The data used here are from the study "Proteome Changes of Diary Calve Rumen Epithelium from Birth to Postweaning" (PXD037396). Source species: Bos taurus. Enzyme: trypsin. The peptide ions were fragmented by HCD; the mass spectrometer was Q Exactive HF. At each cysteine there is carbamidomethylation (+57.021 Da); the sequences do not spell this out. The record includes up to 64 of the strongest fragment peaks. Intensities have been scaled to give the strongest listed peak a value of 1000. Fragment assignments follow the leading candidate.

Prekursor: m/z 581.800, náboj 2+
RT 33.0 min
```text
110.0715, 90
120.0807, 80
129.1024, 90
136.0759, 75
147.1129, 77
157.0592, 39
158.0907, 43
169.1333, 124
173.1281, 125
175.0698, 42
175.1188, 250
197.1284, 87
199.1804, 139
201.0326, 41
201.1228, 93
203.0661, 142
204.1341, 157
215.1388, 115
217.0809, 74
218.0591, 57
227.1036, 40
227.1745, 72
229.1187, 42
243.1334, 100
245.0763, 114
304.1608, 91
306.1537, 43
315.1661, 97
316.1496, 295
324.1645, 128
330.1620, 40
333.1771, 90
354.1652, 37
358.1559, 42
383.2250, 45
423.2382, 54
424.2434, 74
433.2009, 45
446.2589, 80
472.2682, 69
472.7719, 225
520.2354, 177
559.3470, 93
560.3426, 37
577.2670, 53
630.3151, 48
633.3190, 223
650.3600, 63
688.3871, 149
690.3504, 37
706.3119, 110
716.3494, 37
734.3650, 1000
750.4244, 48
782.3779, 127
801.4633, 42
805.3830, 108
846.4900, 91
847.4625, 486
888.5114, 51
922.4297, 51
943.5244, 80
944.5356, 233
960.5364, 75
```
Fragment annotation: y1 175.1188, y2 304.1608, y3 433.2009, y4 520.2354, y5 633.3190, y6 734.3650, y8 960.5364, b2 203.0661, b3 316.1496, y1-NH3 158.0907, y6-H2O 716.3494, a2 175.0698, internal LS-CO 173.1281, internal IT-H2O 197.1284, internal LI-CO 199.1804, internal LS 201.1228, internal IT 215.1388, internal SE 217.0809, internal LI 227.1745, internal DL 229.1187
Best match: SDLITLSEER (confidence 0.99)
Mods: none | Backbone bonds with an ion: 8 of 9 | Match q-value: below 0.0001 | Organism: Bos taurus | Order not fixed by the main ion series: S1-D2